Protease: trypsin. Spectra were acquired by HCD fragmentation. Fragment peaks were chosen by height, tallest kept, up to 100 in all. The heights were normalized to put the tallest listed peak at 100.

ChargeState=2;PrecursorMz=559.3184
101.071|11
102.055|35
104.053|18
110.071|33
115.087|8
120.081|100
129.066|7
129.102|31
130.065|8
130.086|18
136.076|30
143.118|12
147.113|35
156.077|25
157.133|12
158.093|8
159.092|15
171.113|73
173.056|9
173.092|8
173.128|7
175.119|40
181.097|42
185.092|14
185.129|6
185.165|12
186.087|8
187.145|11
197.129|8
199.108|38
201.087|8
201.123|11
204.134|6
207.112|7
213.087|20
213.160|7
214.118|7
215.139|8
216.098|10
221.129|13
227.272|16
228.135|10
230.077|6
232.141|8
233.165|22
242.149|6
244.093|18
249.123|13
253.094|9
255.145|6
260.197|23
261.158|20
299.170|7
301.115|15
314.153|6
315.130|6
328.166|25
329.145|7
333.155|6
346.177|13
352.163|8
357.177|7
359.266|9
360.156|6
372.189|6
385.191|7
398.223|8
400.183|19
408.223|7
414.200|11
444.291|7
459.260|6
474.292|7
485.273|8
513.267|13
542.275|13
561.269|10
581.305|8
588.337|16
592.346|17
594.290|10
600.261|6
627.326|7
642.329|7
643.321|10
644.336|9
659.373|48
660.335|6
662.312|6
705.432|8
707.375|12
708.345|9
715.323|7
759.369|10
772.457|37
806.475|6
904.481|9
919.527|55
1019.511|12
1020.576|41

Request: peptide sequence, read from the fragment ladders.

The precursor ion (m/z 559.3184, charge 2+) has a neutral mass of 1116.622 Da.

y fragments, read from the C-terminus, starting with one water and one proton (19.018):
y1 147.113: +128.095 = K
y2 260.197: +113.084 = L/I
y3 359.266: +99.069 = V
y4 474.292: +115.026 = D
y5 588.337: +114.045 = N
y6 659.373: +71.036 = A
y7 772.457: +113.084 = L/I
y8 919.527: +147.070 = F
y9 1020.576: +101.049 = T
From the final y ion to the whole peptide (MH+): 97.05 = P

b series, N-terminal residue first, counted from a proton (1.007):
b2 199.108: +198.101 = a gap (could be P + T, in either order)
b3 346.177: +147.069 = F
b4 459.260: +113.083 = L/I
b6 644.336: +185.076 = a gap (could be A + N, or G + Q, in either order)
b7 759.369: +115.033 = D
Last b -> MH+ - H2O (whole peptide): 340.25 = a stretch that the mass alone does not identify

Peptide matched to the spectrum: PTFIANDVIK, computed mass 1116.618 Da. The masses do not tell L from I, so that choice is not read from the ladders.

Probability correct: 99%
Annotation:
120.08: immonium F
129.10: y1-H2O
130.09: y1-NH3
147.11: y1
157.13: internal IA-CO
158.09: internal AN-CO
171.11: a2
181.10: b2-H2O
185.13: internal IA
185.17: internal VI-CO
186.09: internal AN
199.11: b2
213.16: internal VI
221.13: internal TF-CO
230.08: internal ND
233.17: internal FI-CO
249.12: internal TF
260.20: y2
261.16: internal FI
299.17: internal IAN
301.12: internal AND
328.17: b3-H2O
329.15: internal NDV
346.18: b3
359.27: y3
400.18: internal ANDV
414.20: internal IAND
459.26: b4
474.29: y4
588.34: y5
644.34: b6
659.37: y6
759.37: b7
772.46: y7
919.53: y8
1020.58: y9